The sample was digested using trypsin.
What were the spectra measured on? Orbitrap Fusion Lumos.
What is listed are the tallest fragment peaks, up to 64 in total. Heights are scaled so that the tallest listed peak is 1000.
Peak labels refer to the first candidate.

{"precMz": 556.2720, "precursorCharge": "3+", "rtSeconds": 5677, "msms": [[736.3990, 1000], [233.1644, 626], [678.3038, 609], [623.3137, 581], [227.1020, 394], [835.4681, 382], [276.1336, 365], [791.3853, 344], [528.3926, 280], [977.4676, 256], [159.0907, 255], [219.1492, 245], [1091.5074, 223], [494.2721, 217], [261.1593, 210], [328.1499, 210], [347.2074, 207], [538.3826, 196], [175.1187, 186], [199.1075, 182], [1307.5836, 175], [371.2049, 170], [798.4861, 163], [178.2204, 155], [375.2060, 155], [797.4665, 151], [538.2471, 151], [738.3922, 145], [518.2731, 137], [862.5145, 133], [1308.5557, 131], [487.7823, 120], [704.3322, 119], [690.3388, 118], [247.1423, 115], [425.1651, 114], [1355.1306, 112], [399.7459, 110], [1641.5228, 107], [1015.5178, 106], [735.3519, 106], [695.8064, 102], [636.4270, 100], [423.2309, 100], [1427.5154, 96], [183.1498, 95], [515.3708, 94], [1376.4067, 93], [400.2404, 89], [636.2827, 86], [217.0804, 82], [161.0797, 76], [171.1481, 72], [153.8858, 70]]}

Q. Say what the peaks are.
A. 159.0907 (Imm-W), 233.1644 (a2), 261.1593 (b2), 371.2049 (y3), 518.2731 (y4), 678.3038 (y5), 690.3388 (b6), 791.3853 (y6), 977.4676 (y7), 1091.5074 (y8), 1307.5836 (y10)

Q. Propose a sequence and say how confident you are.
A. LFVSENWIC[+57.0215]FHSK
Match probability: 99%

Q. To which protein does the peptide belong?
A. GRAM domain-containing protein 2B (GRAMD2B, Q96HH9), residues 143 to 155.

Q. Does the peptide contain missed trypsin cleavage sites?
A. The peptide contains none.

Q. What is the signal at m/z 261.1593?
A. Assignment for m/z 261.1593: b2, i.e. the first 2 residues (LF), charge 1+.